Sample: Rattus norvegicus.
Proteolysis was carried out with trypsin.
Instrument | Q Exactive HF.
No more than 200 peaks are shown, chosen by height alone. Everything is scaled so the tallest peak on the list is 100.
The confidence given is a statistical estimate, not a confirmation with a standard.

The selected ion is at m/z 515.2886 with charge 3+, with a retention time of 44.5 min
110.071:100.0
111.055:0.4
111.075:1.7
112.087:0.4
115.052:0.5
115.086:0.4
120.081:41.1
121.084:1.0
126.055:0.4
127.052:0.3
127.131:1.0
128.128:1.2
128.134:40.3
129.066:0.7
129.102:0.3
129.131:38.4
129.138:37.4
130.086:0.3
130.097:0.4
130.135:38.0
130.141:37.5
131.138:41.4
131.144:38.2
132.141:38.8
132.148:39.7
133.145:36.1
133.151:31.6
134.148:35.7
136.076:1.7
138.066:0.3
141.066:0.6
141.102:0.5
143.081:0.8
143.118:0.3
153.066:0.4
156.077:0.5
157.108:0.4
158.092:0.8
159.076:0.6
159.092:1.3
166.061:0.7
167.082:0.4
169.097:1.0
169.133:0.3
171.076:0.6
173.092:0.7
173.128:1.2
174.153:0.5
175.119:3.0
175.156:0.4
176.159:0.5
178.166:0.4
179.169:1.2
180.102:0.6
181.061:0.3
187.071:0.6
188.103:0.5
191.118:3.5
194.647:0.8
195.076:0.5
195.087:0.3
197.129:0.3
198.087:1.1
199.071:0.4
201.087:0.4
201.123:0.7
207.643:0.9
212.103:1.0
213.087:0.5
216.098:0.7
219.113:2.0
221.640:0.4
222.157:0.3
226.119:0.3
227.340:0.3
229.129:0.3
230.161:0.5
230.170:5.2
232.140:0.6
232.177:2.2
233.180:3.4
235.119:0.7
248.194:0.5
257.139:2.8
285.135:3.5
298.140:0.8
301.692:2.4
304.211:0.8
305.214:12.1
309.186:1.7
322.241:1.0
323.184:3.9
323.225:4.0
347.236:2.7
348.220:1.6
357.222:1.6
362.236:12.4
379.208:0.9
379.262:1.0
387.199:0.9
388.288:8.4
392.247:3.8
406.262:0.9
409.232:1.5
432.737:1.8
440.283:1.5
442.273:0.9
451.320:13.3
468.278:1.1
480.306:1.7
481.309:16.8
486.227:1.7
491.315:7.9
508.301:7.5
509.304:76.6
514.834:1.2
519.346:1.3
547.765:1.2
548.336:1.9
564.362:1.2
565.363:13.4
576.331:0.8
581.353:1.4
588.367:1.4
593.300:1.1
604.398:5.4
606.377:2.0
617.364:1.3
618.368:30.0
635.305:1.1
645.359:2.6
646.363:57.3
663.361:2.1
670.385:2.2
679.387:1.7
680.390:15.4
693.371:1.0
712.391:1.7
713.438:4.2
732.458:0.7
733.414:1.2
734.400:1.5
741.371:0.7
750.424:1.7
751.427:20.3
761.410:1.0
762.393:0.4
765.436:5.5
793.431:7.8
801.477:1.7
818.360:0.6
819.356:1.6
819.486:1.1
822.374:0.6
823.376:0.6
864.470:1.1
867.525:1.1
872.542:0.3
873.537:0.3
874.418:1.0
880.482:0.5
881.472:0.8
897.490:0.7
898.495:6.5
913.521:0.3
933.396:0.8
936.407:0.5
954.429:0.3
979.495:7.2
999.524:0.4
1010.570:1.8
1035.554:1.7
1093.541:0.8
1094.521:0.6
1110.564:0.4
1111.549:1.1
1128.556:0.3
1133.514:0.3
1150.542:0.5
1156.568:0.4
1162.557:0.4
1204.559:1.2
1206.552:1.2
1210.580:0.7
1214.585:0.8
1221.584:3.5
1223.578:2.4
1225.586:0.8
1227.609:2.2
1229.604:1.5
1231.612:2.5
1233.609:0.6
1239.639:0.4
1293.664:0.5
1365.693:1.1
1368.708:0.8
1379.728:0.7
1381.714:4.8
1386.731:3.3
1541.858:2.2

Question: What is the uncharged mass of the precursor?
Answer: Take the m/z, subtract 1.00728, multiply what remains by 3, and you get 1542.844 Da.

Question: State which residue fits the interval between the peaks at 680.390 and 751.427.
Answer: The peaks are 71.037 apart, matching alanine (A) with residue mass 71.037.

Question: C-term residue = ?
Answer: K, that is, lysine.

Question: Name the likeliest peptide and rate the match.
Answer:
#1 (+304.21)-GFHFADNK(+304.21)	99%

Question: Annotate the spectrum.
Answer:
110.071: imm. H
111.075: imm. H iso1
120.081: imm. F
121.084: imm. F iso1
127.131: reporter
128.128: reporter
128.134: reporter
129.131: reporter
129.138: reporter
130.135: reporter
130.141: reporter
131.138: reporter
131.144: reporter
132.141: reporter
132.148: reporter
133.145: reporter
133.151: reporter
134.148: reporter
159.076: internal AD-CO
187.071: internal AD
191.118: internal FA-CO
219.113: internal FA
257.139: internal FH-CO
285.135: internal FH
305.214: tag ion
362.236: b1+
432.737: b5++
451.320: y1+
481.309: a2+
509.304: b2+
548.336: y2-NH3+
565.363: y2+
618.368: a3+
646.363: b3+
663.361: y3-NH3+
680.390: y3+
733.414: y4-H2O+
734.400: y4-NH3+
751.427: y4+
765.436: a4+
793.431: b4+
864.470: b5+
880.482: y5-H2O+
881.472: y5-NH3+
898.495: y5+
979.495: b6+
1035.554: y6+
1093.541: b7+

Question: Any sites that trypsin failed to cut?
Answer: None were missed.

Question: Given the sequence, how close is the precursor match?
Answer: Against the calculated m/z of 515.2886, the error is 0.0 ppm.

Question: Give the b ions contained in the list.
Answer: b1, b2, b3, b4, b5, b6 and b7.